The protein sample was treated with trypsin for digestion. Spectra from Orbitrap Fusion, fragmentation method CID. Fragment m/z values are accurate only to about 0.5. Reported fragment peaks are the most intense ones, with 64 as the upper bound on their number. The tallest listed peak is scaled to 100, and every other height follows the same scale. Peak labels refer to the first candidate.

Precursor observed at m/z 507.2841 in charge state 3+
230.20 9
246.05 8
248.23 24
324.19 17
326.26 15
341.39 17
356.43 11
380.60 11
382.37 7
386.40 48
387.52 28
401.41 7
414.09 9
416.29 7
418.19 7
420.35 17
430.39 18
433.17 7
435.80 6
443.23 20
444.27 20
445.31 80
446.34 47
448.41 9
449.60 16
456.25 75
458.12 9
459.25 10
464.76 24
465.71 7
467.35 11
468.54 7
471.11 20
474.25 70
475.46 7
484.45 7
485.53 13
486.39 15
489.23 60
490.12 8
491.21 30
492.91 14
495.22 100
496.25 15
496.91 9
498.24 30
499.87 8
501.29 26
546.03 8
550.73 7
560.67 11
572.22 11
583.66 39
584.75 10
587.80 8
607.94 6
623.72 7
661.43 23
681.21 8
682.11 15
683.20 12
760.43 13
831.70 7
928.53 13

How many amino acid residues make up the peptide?
It has 13 residues.

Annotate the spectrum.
{"420.35": "y4", "491.21": "y5", "246.05": "y5(2+)", "661.43": "y6", "416.29": "y8(2+)", "928.53": "y9", "464.76": "y9(2+)", "495.22": "b3", "248.23": "b3(2+)", "430.39": "b7(2+)", "550.73": "b9(2+)", "607.94": "b11(2+)", "474.25": "y5-17", "467.35": "a3", "760.43": "y7 or b6", "496.25": "b3 iso1"}

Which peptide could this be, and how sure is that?
[TMT6plex]-AGHPPAVK[Acetyl]AGGMR (confidence 99%)

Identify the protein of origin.
Death-associated protein 1 (DAP, P51397), residues 13 to 25.

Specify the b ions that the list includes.
b3, b7, b9 and b11.

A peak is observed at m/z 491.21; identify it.
It is y5 at m/z 491.21: the last 5 residues (AGGMR), charge 1+.

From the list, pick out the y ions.
y4, y5, y6, y8 and y9.